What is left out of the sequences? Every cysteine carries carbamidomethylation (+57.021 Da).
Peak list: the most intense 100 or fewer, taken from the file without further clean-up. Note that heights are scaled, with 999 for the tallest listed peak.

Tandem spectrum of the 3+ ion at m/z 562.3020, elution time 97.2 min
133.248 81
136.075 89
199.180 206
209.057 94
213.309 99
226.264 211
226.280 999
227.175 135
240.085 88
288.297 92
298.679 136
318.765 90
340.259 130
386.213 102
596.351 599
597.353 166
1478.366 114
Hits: {"ILLYNLDEDPLNPR": 0.90}
Modified residues: none
Molecular formula: C76H121N19O24
Calculated mass: 1683.8832 Da
Backbone bonds with an ion: 4 of 13
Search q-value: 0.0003
Protein: DNA-directed RNA polymerase subunit beta N-terminal section (rpoB1, Q8HTL6)
Location: 326-339
Order not shown by the fragments: Y4-D9, P10-L11, N12-R14
Labelled peaks: [(596.35, "y5"), (199.18, "a2"), (597.35, "y5 isotope"), (298.68, "y5^2+"), (227.18, "b2"), (340.26, "b3"), (386.21, "y3"), (136.08, "imm. Y")]

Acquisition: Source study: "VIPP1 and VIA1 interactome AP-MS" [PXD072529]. Species listed for the study: Synechocystis sp. PCC 6803 and Chlamydomonas reinhardtii. Sample conditions: extract: co-immunoprecipitation eluate, in-gel trypsin digest. The sample was digested using trypsin. These are HCD spectra.